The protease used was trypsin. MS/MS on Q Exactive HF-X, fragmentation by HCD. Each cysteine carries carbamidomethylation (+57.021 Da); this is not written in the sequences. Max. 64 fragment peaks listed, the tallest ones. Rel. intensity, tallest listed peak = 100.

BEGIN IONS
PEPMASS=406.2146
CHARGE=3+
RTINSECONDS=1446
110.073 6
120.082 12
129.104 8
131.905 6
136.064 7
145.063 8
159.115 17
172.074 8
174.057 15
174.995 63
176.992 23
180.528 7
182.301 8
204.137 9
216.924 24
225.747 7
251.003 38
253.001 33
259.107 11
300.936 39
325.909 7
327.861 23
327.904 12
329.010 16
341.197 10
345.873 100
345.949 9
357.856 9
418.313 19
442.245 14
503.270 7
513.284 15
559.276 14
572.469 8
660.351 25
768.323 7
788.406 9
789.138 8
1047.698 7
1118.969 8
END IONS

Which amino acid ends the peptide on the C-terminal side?
Lysine (K)

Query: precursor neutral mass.
1215.622 Da, which is the difference m/z − 1.00728 multiplied by 3.

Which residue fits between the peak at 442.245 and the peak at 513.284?
The difference is 71.039, which corresponds to alanine (A), residue mass 71.037.

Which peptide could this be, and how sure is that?
VSGNAQFATHGK, very high, 99%

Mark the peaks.
- 660.351: y6
- 159.115: a2
- 513.284: y5
- 442.245: y4
- 559.276: y11++
- 120.082: imm. F
- 341.197: y3
- 204.137: y2
- 788.406: y7
- 129.104: y1-H2O
- 110.073: imm. H

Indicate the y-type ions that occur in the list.
y2, y3, y4, y5, y6, y7 and y11.

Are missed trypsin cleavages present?
None.

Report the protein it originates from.
lipoate--protein ligase (lplJ, A0A1D2LUD1, Brochothrix thermosphacta), residues 132 to 143.